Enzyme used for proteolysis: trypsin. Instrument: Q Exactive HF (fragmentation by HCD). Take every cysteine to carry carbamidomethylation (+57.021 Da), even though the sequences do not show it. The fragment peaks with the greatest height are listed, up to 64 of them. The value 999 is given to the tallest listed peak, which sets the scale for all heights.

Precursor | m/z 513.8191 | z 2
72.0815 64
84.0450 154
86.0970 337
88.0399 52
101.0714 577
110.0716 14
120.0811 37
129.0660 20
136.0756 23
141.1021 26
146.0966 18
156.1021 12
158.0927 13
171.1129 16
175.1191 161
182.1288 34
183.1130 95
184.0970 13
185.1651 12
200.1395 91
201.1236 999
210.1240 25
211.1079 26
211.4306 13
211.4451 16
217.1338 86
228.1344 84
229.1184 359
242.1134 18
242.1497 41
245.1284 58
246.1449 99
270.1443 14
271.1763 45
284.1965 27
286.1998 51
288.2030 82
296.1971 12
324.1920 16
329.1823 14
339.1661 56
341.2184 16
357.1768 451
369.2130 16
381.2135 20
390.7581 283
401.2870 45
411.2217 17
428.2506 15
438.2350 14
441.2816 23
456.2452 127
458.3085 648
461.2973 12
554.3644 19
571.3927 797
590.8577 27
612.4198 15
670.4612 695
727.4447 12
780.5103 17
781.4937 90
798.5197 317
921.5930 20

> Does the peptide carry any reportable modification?
No reportable modification.

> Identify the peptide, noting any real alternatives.
DLQVIGLLR - confident, 99%

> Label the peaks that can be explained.
a2 (201.1236), y5 (571.3927), y6 (670.4612), y4 (458.3085), imm(Q) (101.0714), b3 (357.1768), b2 (229.1184), imm(L/I) (86.0970), y7 (798.5197), y1 (175.1191), imm(Q-NH3) (84.0450), b4 (456.2452), int QV-CO (200.1395), y7-NH3 (781.4937), int QV (228.1344), y2 (288.2030), imm(V) (72.0815), b3-H2O (339.1661), a1 (88.0399), y5++ (286.1998), y3 (401.2870), y2-NH3 (271.1763), int LQ (242.1497), int IGL (284.1965), b2-H2O (211.1079), y4-NH3 (441.2816), y5-NH3 (554.3644), int IG (171.1129), int LQV (341.2184), a4 (428.2506), a3 (329.1823), b4-H2O (438.2350), y1-NH3 (158.0927)

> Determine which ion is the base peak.
m/z 201.1236, ion a2, the first 2 residues (DL), charge 1+, minus CO.

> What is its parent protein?
ATPase involved in chromosome partitioning (parA2, Q0K5L8), residues 175 to 183.

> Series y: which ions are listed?
y1, y2, y3, y4, y5, y6 and y7.